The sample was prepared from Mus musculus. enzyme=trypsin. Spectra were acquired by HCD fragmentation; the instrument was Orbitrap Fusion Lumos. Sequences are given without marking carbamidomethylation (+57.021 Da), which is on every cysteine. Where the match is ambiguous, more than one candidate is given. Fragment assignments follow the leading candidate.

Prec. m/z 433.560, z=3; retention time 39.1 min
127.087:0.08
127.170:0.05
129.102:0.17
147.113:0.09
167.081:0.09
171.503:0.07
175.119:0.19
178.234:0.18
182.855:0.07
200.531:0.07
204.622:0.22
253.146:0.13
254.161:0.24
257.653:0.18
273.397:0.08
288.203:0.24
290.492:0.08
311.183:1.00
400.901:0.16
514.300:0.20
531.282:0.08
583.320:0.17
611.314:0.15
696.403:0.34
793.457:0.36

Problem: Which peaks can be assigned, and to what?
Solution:
y1: 175.119
y2: 288.203
y4: 514.300
y4++: 257.653
b2: 254.161
b3: 311.183
b4++: 204.622
b5++: 253.146
y5-H3PO4: 583.320
y6-H3PO4: 696.403
y7-H3PO4: 793.457
parent-H3PO4+++: 400.901

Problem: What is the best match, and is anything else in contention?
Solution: RPGPPLS(ph)PEIR [very strong, 99%]

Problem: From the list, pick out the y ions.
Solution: y1, y2 and y4.

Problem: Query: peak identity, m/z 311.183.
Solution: m/z 311.183 is labelled b3, which refers to the first 3 residues (RPG), charge 1+.

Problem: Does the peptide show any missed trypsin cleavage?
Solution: Missed cleavages: none.

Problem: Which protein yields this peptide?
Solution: Chromosome alignment-maintaining phosphoprotein 1 (Champ1, Q8K327), residues 410 to 420.